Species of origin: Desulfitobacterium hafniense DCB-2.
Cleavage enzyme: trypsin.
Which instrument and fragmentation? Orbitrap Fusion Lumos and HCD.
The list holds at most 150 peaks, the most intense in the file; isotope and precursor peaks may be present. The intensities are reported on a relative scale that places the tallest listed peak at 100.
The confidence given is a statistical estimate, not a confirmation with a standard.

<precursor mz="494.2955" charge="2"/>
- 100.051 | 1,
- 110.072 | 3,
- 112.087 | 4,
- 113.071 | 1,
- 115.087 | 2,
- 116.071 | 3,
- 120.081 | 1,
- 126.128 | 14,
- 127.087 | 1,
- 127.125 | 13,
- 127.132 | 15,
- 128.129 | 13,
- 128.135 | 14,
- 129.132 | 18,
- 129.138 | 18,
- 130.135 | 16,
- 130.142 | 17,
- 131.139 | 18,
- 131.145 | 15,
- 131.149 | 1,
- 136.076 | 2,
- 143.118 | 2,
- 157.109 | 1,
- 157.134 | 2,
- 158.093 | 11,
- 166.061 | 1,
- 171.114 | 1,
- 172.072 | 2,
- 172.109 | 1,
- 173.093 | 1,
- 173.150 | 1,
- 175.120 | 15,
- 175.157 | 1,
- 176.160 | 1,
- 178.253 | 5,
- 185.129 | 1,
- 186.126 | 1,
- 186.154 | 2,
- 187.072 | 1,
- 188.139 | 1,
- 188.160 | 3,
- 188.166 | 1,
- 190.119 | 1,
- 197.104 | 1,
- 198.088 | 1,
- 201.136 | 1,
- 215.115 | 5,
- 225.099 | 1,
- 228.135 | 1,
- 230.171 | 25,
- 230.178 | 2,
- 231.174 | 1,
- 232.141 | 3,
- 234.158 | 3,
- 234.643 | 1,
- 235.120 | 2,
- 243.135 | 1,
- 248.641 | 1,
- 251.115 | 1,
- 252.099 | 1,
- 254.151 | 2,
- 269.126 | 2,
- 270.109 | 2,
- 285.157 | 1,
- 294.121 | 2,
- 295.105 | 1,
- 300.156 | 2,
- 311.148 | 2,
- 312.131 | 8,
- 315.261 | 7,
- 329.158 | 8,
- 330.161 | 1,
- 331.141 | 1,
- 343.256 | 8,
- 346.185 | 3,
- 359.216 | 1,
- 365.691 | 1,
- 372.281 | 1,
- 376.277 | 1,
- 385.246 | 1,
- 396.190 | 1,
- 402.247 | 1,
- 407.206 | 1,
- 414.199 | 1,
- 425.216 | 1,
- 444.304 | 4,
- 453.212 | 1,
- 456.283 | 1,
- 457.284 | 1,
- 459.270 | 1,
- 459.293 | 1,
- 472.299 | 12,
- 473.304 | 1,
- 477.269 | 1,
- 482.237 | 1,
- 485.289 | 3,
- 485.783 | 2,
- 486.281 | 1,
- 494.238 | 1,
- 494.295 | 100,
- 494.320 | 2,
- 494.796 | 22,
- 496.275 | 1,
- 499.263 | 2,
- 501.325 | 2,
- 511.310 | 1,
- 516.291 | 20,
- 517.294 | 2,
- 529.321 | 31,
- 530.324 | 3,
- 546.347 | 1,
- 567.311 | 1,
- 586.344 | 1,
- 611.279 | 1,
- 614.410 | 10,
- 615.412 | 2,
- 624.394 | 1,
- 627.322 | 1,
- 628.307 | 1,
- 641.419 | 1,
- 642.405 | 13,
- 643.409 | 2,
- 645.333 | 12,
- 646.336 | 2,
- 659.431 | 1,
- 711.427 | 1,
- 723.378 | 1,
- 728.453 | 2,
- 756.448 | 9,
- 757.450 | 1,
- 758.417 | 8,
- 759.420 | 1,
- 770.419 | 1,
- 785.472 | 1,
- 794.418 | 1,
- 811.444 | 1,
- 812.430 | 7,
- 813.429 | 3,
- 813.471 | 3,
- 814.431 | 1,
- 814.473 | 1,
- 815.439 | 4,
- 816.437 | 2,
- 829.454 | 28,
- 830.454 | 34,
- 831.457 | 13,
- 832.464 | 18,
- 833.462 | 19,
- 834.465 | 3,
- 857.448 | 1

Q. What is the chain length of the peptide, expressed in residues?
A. Residues: 7.

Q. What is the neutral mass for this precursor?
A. First m/z − 1.00728, then × 2: 986.576 Da.

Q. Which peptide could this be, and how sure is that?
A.
1. [TMT6plex]-LEGINGR (confidence 0.99)

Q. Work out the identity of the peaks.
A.
175.12,y1
232.14,y2
346.19,y3
459.27,y4
516.29,y5
645.33,y6
343.26,b1
472.30,b2
529.32,b3
642.41,b4
756.45,b5
813.47,b6
157.11,y1-H2O
158.09,y1-NH3
215.12,y2-NH3
329.16,y3-NH3
499.26,y5-NH3
627.32,y6-H2O
628.31,y6-NH3
511.31,b3-H2O
624.39,b4-H2O
315.26,a1
444.30,a2
501.33,a3
614.41,a4
728.45,a5
785.47,a6
485.29,precursor-H2O^2
485.78,precursor-NH3^2
494.30,precursor^2
143.12,internal GI-CO
171.11,internal GI
172.07,internal NG
187.07,internal EG
228.14,internal IN
285.16,internal GIN
300.16,internal EGI
414.20,internal EGIN
112.09,immonium R-NH3
230.17,cleaved tag
126.13,reporter
127.13,reporter
127.13,reporter
128.13,reporter
128.14,reporter
129.13,reporter
129.14,reporter
130.14,reporter
130.14,reporter
131.14,reporter
131.15,reporter
131.15,reporter
231.17,cleaved tag 13C
330.16,y3-NH3 13C
473.30,b2 13C
486.28,precursor-NH3^2 13C
494.80,precursor^2 13C
517.29,y5 13C
530.32,b3 13C
615.41,a4 13C
643.41,b4 13C
646.34,y6 13C
757.45,b5 13C
814.47,b6 13C

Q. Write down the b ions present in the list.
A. b1, b2, b3, b4, b5 and b6.

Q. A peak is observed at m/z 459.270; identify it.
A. m/z 459.270 is assigned as y4, that is, the last 4 residues (INGR), charge 1+.

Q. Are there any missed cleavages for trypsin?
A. None were missed.